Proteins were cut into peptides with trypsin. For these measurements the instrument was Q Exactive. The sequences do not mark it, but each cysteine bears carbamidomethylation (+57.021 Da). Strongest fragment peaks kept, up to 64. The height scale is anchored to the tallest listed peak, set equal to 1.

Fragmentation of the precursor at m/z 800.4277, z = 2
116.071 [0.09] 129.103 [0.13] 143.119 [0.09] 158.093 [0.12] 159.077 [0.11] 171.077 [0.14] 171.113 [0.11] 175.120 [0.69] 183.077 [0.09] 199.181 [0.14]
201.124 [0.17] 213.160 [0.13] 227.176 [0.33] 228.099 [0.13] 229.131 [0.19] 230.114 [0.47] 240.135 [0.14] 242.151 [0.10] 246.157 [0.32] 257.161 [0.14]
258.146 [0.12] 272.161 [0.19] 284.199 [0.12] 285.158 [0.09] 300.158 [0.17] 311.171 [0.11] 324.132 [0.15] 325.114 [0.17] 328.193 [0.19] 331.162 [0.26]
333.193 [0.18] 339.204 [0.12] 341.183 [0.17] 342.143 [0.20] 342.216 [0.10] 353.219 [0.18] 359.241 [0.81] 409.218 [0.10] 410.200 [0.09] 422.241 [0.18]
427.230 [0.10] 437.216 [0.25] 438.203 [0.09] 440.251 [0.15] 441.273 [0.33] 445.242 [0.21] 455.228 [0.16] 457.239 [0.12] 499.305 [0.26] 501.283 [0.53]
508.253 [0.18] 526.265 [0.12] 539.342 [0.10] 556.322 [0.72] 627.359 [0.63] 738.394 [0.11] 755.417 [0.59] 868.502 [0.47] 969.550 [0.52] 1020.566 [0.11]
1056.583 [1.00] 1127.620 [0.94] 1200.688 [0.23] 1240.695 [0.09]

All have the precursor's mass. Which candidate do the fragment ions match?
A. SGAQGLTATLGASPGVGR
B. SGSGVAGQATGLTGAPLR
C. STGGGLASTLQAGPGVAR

The answer is C.

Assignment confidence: confident
Peaks accounted for: 143.119 is int GL-CO, 158.093 is y1-NH3, 159.077 is int TG, 171.077 is b2-H2O, 171.113 is int GL, 175.120 is y1, 228.099 is b3-H2O, 229.131 is y2-NH3, 242.151 is int LQ, 246.157 is y2, 272.161 is int LAS, 285.158 is int GGGL, 311.171 is int GPGV, 342.143 is b5-H2O, 455.228 is b6-H2O, 499.305 is y5, 526.265 is b7-H2O, 556.322 is y6, 627.359 is y7, 738.394 is y8-NH3, 755.417 is y8, 868.502 is y9, 969.550 is y10, 1056.583 is y11, 1127.620 is y12, 1240.695 is y13